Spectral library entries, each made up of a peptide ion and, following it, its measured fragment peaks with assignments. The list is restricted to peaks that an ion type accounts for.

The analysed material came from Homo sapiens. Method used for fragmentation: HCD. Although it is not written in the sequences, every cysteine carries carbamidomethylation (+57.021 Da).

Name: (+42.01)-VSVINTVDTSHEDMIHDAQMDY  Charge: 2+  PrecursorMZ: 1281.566
picco 110.072 int. 16 immonium H
picco 136.076 int. 7 immonium Y
picco 211.108 int. 11 b2-H2O
picco 216.098 int. 8 int. NT
picco 228.135 int. 7 int. IN
picco 229.119 int. 31 b2
picco 253.093 int. 5 int. HD
picco 300.192 int. 18 a3
picco 310.176 int. 83 b3-H2O
picco 315.131 int. 7 int. DAQ
picco 328.187 int. 100 b3
picco 428.150 int. 5 y3
picco 441.271 int. 48 b4
picco 452.189 int. 9 int. HDAQ
picco 538.197 int. 6 y4-H2O
picco 556.208 int. 5 y4
picco 638.351 int. 23 b6-H2O
picco 656.362 int. 20 b6
picco 737.420 int. 13 b7-H2O
picco 879.331 int. 39 y7
picco 968.442 int. 9 b17^2+
picco 992.411 int. 7 y8
picco 1003.964 int. 10 b18^2+
picco 1059.475 int. 6 b19-NH3^2+
picco 1061.423 int. 7 y18^2+
picco 1067.988 int. 12 b19^2+
picco 1068.492 int. 19 b19^2+ iso1
picco 1117.971 int. 6 y19^2+
picco 1123.453 int. 8 y9
picco 1182.518 int. 6 b21-NH3^2+
picco 1191.023 int. 10 b21^2+
picco 1238.479 int. 6 y10
picco 1272.555 int. 5 p-H2O^2+
picco 1367.519 int. 5 y11
picco 1439.667 int. 9 b13
picco 1504.582 int. 9 y12
picco 1570.704 int. 7 b14
picco 1591.613 int. 7 y13
picco 1683.793 int. 11 b15
picco 1692.660 int. 11 y14
picco 1807.686 int. 15 y15
picco 1906.762 int. 8 y16
picco 2121.865 int. 7 y18
P(correct): 99%